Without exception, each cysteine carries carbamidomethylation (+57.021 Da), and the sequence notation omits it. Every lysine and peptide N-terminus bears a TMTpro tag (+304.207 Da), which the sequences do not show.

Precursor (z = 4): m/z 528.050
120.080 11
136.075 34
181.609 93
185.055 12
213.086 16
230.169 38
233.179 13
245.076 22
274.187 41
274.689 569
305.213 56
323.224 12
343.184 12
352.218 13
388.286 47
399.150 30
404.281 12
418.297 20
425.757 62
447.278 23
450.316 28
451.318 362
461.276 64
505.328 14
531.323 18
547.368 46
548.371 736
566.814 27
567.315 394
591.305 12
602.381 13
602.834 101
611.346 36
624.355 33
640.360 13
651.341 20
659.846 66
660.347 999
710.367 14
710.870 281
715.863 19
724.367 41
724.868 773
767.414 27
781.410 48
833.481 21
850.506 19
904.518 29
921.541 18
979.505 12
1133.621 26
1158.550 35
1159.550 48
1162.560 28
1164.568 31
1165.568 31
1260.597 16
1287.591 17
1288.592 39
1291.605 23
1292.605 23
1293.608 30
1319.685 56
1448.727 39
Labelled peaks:
F immonium: 120.080
PD internal: 213.086
DE internal: 245.076
y2 2+: 274.689
whole tag: 305.213
PDAD internal: 399.150
b4 2+: 425.757
y1: 451.318
b5 2+: 461.276
y2: 548.371
b7 2+: 567.315
b8 2+: 602.834
b9-H2O 2+: 651.341
b9 2+: 660.347
b10-H2O 2+: 715.863
b10 2+: 724.868
b11 2+: 781.410
b4-NH3: 833.481
b4: 850.506
b5-NH3: 904.518
b5: 921.541
b7: 1133.621
b9: 1319.685
b10: 1448.727
Top hit: FRLEAPDADELPK [firm]
Elemental formula: C83[13C]14H155N19[15N]4O28; Measured neutral mass: 2108.171 Da; Residues the ladder does not order: F1-E4, P6-D7

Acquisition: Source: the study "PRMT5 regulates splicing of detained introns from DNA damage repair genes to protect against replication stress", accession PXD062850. The sample under study is from Homo sapiens. Sample details: material: Merkel cell carcinoma cells. The protease used was trypsin. The peptide ions were fragmented by HCD; the mass spectrometer was Orbitrap Eclipse.